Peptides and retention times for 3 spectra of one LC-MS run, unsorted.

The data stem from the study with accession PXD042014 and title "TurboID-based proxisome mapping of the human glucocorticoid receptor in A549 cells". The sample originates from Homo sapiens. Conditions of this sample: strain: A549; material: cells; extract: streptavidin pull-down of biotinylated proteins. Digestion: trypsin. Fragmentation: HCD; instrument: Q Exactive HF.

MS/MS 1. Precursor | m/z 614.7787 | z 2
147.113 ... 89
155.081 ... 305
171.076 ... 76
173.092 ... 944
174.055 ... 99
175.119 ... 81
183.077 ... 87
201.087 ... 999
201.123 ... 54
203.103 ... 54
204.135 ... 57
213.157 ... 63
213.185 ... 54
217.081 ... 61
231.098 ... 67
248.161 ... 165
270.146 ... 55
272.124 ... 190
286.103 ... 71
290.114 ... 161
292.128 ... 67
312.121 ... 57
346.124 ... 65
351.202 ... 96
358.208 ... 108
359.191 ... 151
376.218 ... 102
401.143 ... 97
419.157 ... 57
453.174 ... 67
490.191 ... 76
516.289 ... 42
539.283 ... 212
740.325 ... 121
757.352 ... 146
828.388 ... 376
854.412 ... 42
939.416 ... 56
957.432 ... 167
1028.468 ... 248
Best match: AEAEAW[Dioxidation]YQTK
Posterior probability: 0.90
Peak assignments:
* 147.113 = y1
* 248.161 = y2
* 376.218 = y3
* 539.283 = y4
* 757.352 = y5
* 828.388 = y6
* 957.432 = y7
* 1028.468 = y8
* 201.087 = b2
* 272.124 = b3
* 358.208 = y3-H2O
* 359.191 = y3-NH3
* 740.325 = y5-NH3
* 939.416 = y7-H2O
* 183.077 = b2-H2O
* 173.092 = a2
* 290.114 = int(AW[Dioxidation])
* 292.128 = int(YQ)
* 401.143 = int(EAW[Dioxidation]-H2O)
* 419.157 = int(EAW[Dioxidation])
* 453.174 = int(AW[Dioxidation]Y)
* 490.191 = int(AEAW[Dioxidation])
Recorded at 28.3 min

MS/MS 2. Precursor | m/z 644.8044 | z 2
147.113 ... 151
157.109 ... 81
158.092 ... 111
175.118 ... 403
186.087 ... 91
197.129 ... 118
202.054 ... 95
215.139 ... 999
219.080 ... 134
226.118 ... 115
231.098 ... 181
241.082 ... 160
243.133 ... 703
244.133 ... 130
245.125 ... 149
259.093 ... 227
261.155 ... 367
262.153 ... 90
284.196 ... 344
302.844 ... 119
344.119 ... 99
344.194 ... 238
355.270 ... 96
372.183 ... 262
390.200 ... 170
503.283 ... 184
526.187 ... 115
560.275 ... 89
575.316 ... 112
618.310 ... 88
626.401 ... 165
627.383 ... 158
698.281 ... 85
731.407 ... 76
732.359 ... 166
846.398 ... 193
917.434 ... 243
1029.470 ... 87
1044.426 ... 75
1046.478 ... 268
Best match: LEEANNDLENK
Posterior probability: 0.99
Peak assignments:
* 147.113 = y1
* 261.155 = y2
* 390.200 = y3
* 503.283 = y4
* 618.310 = y5
* 732.359 = y6
* 846.398 = y7
* 917.434 = y8
* 1046.478 = y9
* 243.133 = b2
* 244.133 = y2-NH3
* 215.139 = a2
* 158.092 = int(AN-CO)
* 186.087 = int(AN)
* 231.098 = int(EE-CO)
* 241.082 = int(EE-H2O)
* 259.093 = int(EE)
* 344.119 = int(NND)
Recorded at 23.6 min

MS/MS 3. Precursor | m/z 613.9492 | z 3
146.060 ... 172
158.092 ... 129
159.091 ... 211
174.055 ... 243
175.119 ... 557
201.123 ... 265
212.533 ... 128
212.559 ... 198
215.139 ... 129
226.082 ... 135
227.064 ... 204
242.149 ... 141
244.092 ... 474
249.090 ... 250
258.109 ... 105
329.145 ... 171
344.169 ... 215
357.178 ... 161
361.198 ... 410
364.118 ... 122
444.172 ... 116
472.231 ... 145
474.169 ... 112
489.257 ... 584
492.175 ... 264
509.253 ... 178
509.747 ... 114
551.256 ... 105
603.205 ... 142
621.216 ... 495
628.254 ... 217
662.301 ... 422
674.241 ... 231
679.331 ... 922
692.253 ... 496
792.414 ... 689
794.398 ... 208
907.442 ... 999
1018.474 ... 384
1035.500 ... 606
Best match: M[Oxidation]TDQEAIQDLW[Trp->Kynurenin]QWR
Posterior probability: 0.90
Peak assignments:
* 175.119 = y1
* 361.198 = y2
* 489.257 = y3
* 679.331 = y4
* 792.414 = y5
* 907.442 = y6
* 1035.500 = y7
* 249.090 = b2
* 364.118 = b3
* 492.175 = b4
* 621.216 = b5
* 692.253 = b6
* 158.092 = y1-NH3
* 344.169 = y2-NH3
* 472.231 = y3-NH3
* 662.301 = y4-NH3
* 1018.474 = y7-NH3
* 509.253 = y7-H2O^2+
* 474.169 = b4-H2O
* 603.205 = b5-H2O
* 628.254 = b6-CH4SO
* 674.241 = b6-H2O
* 242.149 = int(IQ)
* 244.092 = int(DQ)
* 258.109 = int(QE)
* 329.145 = int(QEA)
* 357.178 = int(IQD)
* 444.172 = int(DQEA)
* 159.091 = imm W
Recorded at 64.1 min